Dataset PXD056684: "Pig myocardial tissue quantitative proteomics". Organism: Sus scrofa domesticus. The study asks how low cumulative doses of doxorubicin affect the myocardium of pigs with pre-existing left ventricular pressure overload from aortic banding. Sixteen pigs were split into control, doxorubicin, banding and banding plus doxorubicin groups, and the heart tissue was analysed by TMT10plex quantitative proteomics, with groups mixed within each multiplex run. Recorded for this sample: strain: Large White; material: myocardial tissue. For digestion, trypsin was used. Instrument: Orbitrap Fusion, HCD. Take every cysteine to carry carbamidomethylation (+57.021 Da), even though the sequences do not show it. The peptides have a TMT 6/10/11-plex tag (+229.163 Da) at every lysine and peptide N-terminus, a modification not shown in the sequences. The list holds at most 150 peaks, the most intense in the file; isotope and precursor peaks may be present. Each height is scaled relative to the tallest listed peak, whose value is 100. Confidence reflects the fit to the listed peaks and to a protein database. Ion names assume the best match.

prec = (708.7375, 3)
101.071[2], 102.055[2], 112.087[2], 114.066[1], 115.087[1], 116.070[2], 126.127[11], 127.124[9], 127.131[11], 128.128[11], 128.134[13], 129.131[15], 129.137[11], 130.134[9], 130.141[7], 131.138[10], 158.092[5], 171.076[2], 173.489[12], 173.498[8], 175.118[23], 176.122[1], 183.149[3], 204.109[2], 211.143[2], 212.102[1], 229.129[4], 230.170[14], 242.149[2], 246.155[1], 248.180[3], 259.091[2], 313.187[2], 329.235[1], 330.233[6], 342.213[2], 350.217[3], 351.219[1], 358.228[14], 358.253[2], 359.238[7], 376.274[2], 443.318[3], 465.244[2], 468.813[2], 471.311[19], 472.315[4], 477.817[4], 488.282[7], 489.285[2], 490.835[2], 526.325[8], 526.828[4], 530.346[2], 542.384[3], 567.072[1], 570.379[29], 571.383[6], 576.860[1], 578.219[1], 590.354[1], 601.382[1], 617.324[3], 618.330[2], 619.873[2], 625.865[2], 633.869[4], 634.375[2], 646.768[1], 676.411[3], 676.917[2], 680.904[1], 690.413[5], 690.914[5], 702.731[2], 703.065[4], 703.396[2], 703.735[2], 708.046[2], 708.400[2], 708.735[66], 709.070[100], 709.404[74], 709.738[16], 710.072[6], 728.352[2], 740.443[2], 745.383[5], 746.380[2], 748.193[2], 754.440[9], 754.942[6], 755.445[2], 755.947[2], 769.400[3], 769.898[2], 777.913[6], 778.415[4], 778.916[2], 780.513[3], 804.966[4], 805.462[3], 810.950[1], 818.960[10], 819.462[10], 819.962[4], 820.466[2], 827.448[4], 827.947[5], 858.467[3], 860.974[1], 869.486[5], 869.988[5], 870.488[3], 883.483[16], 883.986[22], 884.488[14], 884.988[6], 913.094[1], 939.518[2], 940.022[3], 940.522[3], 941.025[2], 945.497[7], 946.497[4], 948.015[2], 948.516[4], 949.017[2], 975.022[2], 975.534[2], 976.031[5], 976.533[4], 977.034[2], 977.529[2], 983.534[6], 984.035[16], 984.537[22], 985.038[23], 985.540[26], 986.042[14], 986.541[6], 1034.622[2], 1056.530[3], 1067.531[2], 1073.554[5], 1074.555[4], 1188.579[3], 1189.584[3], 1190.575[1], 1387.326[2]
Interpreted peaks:
ion	m/z
y1	175.118
y2	246.155
y3	359.238
y4	488.282
y5	617.324
y6	745.383
y7	858.467
y8	945.497
y9	1073.554
y10	1188.579
y13 2+	777.913
y14 2+	827.448
y15 2+	883.986
b1	358.228
b2	471.311
b3	570.379
b5	780.513
b6 2+	468.813
b7 2+	526.325
b8 2+	590.354
b9 2+	633.869
b10 2+	690.413
b11 2+	754.440
b12 2+	818.960
b13 2+	883.483
b14 2+	940.022
y1-NH3	158.092
y2-NH3	229.129
y3-NH3	342.213
y6-NH3	728.352
y9-NH3	1056.530
y13-NH3 2+	769.400
b7-NH3	1034.622
a1	330.233
a2	443.318
a3	542.384
prec-H2O 3+	702.731
prec-NH3 3+	703.065
prec 3+	708.735
int(PI-CO)	183.149
int(PI)	211.143
int(LQ)	242.149
int(EE)	259.091
imm(Q)	101.071
imm(E)	102.055
imm(R-NH3)	112.087
whole tag	230.170
tag reporter	126.127
tag reporter	127.124
tag reporter	127.131
tag reporter	128.128
tag reporter	128.134
tag reporter	129.131
tag reporter	129.137
tag reporter	130.134
tag reporter	130.141
tag reporter	131.138
y1 isotope	176.122
b2 isotope	472.315
y4 isotope	489.285
b7 2+ isotope	526.828
b3 isotope	571.383
y5 isotope	618.330
b9 2+ isotope	634.375
b10 2+ isotope	690.914
prec-NH3 3+ isotope	703.396
prec-NH3 3+ 2nd isotope	703.735
prec 3+ isotope	709.070
prec 3+ 2nd isotope	709.404
prec 3+ 3rd isotope	709.738
y6 isotope	746.380
b11 2+ isotope	754.942
b11 2+ 2nd isotope	755.445
b11 2+ 3rd isotope	755.947
y13-NH3 2+ isotope	769.898
y13 2+ isotope	778.415
y13 2+ 2nd isotope	778.916
b12 2+ isotope	819.462
b12 2+ 2nd isotope	819.962
b12 2+ 3rd isotope	820.466
y14 2+ isotope	827.947
y15 2+ isotope	884.488
y15 2+ 2nd isotope	884.988
b14 2+ isotope	940.522
b14 2+ 2nd isotope	941.025
y8 isotope	946.497
y9 isotope	1074.555
y10 isotope	1189.584
Call: QLVPIRDQSLQEELAR
Reliability: 99%
Modifications: only the fixed ones | Elemental formula: C89[13C]4H159N26[15N]O29 | Calculated monoisotopic mass: 2123.1902 Da | Protein's organism: Sus scrofa | Neutral mass: 2123.191 Da